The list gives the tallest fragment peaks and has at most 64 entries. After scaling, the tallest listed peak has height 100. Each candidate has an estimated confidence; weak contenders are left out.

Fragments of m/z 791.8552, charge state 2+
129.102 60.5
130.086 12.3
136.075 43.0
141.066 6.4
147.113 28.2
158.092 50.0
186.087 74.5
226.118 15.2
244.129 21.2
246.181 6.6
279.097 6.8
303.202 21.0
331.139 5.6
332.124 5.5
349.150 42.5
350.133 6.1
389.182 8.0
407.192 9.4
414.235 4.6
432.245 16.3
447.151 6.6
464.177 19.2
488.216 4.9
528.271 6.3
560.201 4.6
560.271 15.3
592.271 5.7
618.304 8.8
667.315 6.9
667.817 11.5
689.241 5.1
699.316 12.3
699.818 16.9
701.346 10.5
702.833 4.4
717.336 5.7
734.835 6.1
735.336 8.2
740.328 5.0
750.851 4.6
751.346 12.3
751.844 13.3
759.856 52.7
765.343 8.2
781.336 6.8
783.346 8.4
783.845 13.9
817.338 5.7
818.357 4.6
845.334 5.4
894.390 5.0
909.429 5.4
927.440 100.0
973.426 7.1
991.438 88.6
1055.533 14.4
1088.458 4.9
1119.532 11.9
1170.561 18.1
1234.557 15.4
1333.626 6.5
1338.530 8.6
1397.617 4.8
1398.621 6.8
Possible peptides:
  NAYDKPEM[+15.9949]GEEGVK: 99%
Modified residues: oxidation on M8
Precursor mass error: -1.4 ppm
Explained intensity: 88%
Bonds covered: 12 of 13
Precursor neutral mass: 1581.696 Da
Stretches of unproven order: G9-E10
Marked peaks:
y9-CH4SO 927.44
y9 991.44
b2 186.09
y1-H2O 129.10
precursor-CH4SO^2+ 759.86
a2 158.09
Imm-Y 136.08
b3 349.15
y1 147.11
int DK 244.13
y3 303.20
b4 464.18
y11-CH4SO 1170.56
y12^2+ 13C 699.82
y4 432.25
y11 1234.56
y10^2+ 560.27
y10-CH4SO 1055.53
precursor-NH3^2+ 13C 783.85
y12^2+ 699.32
y1-NH3 130.09
y10 1119.53
y7-CH4SO 701.35
int YDK 407.19
y6 618.30
precursor-NH3^2+ 783.35
y7 765.34
y13^2+ 13C 735.34
y9-H2O 973.43
y12-CH4SO^2+ 667.32
int YD 279.10
y12 13C 1398.62
y2 246.18
b4-NH3 447.15
y12-CH4SO 1333.63
y10-CH4SO^2+ 528.27
y13^2+ 734.84
int AYD 350.13
b5 592.27
b3-H2O 331.14
b3-NH3 332.12
int PEM[+15.9949]GEE 689.24
y8 894.39
y12 1397.62
y4-H2O 414.24
int PEM[+15.9949]GE 560.20
y13-CH4SO^2+ 702.83

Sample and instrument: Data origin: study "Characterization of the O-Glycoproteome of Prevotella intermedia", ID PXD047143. Sample organism: Prevotella intermedia ATCC 25611 = DSM 20706. The sample: strain: ATCC 25611. For digestion, trypsin was used. The mass spectrometer was Orbitrap Fusion Lumos.